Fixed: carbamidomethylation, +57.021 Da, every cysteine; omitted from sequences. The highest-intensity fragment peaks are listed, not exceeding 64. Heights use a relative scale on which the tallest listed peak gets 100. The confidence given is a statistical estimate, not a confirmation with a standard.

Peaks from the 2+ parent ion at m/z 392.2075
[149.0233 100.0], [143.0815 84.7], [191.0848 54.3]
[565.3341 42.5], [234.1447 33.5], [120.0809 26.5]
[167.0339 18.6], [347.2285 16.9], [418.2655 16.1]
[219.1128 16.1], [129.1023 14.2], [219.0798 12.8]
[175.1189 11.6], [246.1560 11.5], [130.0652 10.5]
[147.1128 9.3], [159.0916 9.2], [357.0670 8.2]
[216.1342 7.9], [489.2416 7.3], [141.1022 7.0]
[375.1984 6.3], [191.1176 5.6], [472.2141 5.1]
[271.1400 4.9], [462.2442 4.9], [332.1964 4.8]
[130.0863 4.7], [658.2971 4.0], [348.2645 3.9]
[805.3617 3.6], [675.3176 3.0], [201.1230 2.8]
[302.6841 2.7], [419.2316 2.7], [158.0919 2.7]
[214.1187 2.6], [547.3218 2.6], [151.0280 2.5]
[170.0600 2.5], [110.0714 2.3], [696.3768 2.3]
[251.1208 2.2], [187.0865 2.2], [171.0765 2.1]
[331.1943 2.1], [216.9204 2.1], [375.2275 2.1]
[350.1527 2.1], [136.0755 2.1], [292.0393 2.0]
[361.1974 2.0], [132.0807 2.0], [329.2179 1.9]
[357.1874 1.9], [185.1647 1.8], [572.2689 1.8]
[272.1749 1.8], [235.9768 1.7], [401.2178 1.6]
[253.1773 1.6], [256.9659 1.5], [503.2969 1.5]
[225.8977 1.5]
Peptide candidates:
#1 SMFALSK (99%)
Modified residues: none | Elemental formula: C35H58N8O10S | Backbone bonds with an ion: 6 of 6 | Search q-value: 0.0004 | Organism: Phaffia rhodozyma | Order taken from the database: none
Peaks accounted for: 191.0848 [a2], 565.3341 [y5], 234.1447 [y2], 120.0809 [imm F], 347.2285 [y3], 418.2655 [y4], 129.1023 [y1-H2O], 219.0798 [b2], 147.1128 [y1], 216.1342 [y2-H2O], 332.1964 [int(FAL)], 130.0863 [y1-NH3], 201.1230 [y4-NH3^2+], 419.2316 [int(FALS)], 547.3218 [y5-H2O], 696.3768 [y6], 350.1527 [int(MFA)], 329.2179 [y3-H2O]

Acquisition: Sample from Phaffia rhodozyma. Sample details: strain: CBS 6938; material: cells; time: 12 h culture; extract: K-ε-GG ubiquitin remnant peptide enrichment. Proteins were proteolysed with trypsin. The spectra come from Q Exactive HF-X, and fragmentation was by HCD.